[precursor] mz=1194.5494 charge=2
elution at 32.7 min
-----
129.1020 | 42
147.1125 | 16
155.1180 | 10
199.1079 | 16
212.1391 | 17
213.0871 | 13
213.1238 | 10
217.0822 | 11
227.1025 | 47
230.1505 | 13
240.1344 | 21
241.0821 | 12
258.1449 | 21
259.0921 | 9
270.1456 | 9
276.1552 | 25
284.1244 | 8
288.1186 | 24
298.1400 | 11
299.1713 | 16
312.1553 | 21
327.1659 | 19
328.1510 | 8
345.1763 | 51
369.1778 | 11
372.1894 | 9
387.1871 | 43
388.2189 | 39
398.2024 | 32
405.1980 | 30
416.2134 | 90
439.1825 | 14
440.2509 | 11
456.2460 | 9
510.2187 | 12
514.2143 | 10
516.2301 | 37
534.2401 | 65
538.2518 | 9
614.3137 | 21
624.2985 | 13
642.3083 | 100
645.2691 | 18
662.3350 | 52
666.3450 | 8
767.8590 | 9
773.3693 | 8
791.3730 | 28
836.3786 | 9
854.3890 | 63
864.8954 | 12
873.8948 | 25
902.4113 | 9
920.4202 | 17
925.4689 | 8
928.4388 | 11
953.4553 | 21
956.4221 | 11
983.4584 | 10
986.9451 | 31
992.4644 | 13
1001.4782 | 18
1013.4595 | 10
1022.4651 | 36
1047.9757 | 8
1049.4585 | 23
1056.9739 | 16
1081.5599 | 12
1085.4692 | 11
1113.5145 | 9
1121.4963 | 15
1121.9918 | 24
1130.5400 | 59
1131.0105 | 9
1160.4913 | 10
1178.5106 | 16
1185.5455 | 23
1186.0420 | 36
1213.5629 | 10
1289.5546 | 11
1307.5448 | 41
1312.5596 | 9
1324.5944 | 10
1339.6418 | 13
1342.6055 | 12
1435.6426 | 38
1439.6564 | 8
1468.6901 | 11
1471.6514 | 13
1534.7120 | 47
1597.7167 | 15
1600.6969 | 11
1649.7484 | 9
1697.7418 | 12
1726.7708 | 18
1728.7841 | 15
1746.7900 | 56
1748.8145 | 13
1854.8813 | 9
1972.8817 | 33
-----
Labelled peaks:
* 129.1020 = y1-H2O
* 147.1125 = y1
* 199.1079 = int(PQ[Deamidated]-CO)
* 212.1391 = b2-H2O
* 213.0871 = int(PD)
* 213.1238 = b2-NH3
* 217.0822 = int(TD)
* 227.1025 = int(PQ[Deamidated])
* 230.1505 = b2
* 241.0821 = int(EE-H2O)
* 258.1449 = y2-H2O
* 259.0921 = int(EE)
* 276.1552 = y2
* 284.1244 = int(DAP)
* 288.1186 = int(TDA)
* 298.1400 = int(APQ[Deamidated])
* 312.1553 = int(PDV)
* 327.1659 = b3-H2O
* 328.1510 = b3-NH3
* 345.1763 = b3
* 387.1871 = y3-H2O
* 388.2189 = a4
* 398.2024 = b4-H2O
* 405.1980 = y3
* 416.2134 = b4
* 439.1825 = int(PQ[Deamidated]PD)
* 440.2509 = int(PDVK)
* 516.2301 = y4-H2O
* 534.2401 = y4
* 538.2518 = int(PQ[Deamidated]PDV)
* 614.3137 = a6
* 624.2985 = b6-H2O
* 642.3083 = b6
* 645.2691 = y10-H2O(2+)
* 662.3350 = y5
* 666.3450 = int(PQ[Deamidated]PDVK)
* 767.8590 = y12(2+)
* 773.3693 = y6-H2O
* 791.3730 = y6
* 836.3786 = b8-H2O
* 854.3890 = b8
* 864.8954 = y14-H2O(2+)
* 873.8948 = y14(2+)
* 902.4113 = y7-H2O
* 920.4202 = y7
* 953.4553 = b9
* 986.9451 = y16(2+)
* 1013.4595 = y17-H2O(2+)
* 1022.4651 = y17(2+)
* 1047.9757 = b18-H2O(2+)
* 1049.4585 = y8
* 1056.9739 = b18(2+)
* 1081.5599 = b10
* 1121.4963 = b19(2+)
* 1121.9918 = y19-NH3(2+)
* 1160.4913 = y9-H2O
* 1178.5106 = y9
* 1185.5455 = precursor-H2O(2+)
* 1186.0420 = precursor-NH3(2+)
* 1307.5448 = y10
* 1339.6418 = b12
* 1435.6426 = y11
* 1468.6901 = b13
* 1534.7120 = y12
* 1597.7167 = b14
* 1649.7484 = y13
* 1726.7708 = b15
* 1728.7841 = y14-H2O
* 1746.7900 = y14
* 1972.8817 = y16
Possible sequences:
1. KTDAPQ[Deamidated]PDVKEEEEEKEEEK - 99%
Mods: deamidation on Q6
Molecular formula: C99H158N24O44
Monoisotopic mass: 2387.0864 Da
Precursor error: -0.9 ppm
Intensity explained: 82%
Backbone bonds with an ion: 17 of 19

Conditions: The biological material was derived from Homo sapiens. Conditions of this sample: clinical group: histologically normal; time: fetal; material: brain; extract: basic reversed-phase peptide fractionation; method: basic reversed-phase fractionation, LTQ Orbitrap Elite; fraction: 22. Proteolysis was carried out with trypsin. Fragmentation method: HCD.